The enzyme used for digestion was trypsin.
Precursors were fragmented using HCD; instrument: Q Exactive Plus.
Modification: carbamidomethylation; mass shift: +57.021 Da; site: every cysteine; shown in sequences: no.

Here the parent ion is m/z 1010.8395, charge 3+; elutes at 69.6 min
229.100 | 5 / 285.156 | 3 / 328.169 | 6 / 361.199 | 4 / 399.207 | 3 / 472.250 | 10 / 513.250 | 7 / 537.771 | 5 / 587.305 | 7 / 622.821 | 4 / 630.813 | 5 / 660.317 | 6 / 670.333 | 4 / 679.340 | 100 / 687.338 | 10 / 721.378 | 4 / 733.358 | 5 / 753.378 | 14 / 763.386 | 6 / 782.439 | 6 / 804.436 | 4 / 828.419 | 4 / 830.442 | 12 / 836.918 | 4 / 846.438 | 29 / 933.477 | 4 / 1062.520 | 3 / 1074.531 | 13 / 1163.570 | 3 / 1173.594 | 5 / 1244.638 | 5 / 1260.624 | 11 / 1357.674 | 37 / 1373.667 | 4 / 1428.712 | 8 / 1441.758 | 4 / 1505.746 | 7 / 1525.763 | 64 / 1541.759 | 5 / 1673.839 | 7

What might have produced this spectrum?
KGM[Oxidation]DTLALPMVANFPAPPTEEASTAIWR
Chance of being right: 99%

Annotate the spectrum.
int. PM 229.100, int. VAN 285.156, int. PMV 328.169, y2 361.199, int. PMVA 399.207, b9 2+ 472.250, int. PMVAN 513.250, b10 2+ 537.771, b11 2+ 587.305, b12 2+ 622.821, y11 2+ 630.813, int. PMVANF 660.317, y12-H2O 2+ 670.333, y12 2+ 679.340, b7 733.358, b14 2+ 753.378, y14 2+ 763.386, b8-CH4SO 782.439, y7 804.436, y15 2+ 836.918, b8 846.438, y8 933.477, y9 1062.520, b10 1074.531, y10 1163.570, b11 1173.594, b12 1244.638, y11 1260.624, y12 1357.674, y13 1428.712, b14-CH4SO 1441.758, b14 1505.746, y14 1525.763, b16 1673.839